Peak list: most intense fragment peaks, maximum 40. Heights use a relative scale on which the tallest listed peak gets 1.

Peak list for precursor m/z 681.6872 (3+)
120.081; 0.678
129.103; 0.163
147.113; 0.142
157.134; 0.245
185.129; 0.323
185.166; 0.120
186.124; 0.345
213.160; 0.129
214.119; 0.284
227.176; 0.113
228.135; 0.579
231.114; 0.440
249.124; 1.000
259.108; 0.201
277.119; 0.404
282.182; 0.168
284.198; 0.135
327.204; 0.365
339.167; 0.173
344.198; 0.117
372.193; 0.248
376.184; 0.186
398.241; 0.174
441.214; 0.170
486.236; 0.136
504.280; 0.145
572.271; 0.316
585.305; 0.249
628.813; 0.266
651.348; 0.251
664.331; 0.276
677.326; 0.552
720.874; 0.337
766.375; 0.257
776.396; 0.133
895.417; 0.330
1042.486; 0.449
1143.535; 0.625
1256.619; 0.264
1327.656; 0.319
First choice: EFLNVLALTFEDFKNDK
Posterior probability: 99%
Modifications: none
Molecular formula: C95H143N21O29
Cleavages seen: 12 of 16
Protein: Vacuolar protein sorting-associated protein 8 homolog (VPS8, Q8N3P4)
Position in protein: 787-803
Taxon: Homo sapiens
Measured neutral mass: 2042.040 Da
Residues whose order the peaks leave open: E1-F2, L3-V5, N15-D16
Peak annotations:
- 147.113: y1
- 376.184: y3
- 504.280: y4
- 651.348: y5
- 766.375: y6
- 895.417: y7
- 1042.486: y8
- 1143.535: y9
- 572.271: y9++
- 1256.619: y10
- 628.813: y10++
- 1327.656: y11
- 664.331: y11++
- 720.874: y12++
- 277.119: b2
- 129.103: y1-H2O
- 259.108: b2-H2O
- 372.193: b3-H2O
- 486.236: b4-H2O
- 585.305: b5-H2O
- 249.124: a2
- 157.134: int. LA-CO
- 185.129: int. LA
- 185.166: int. VL-CO
- 186.124: int. NV-CO
- 213.160: int. VL
- 214.119: int. NV
- 228.135: int. LN
- 284.198: int. VLA
- 327.204: int. LNV
- 398.241: int. NVLA
- 120.081: F immonium

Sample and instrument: This sample is of Homo sapiens origin. Experimental condition: material: bladder tissue; method: LC-MS/MS, Q Exactive HF. Peptides were produced with trypsin as the protease. Peptide fragmentation: HCD.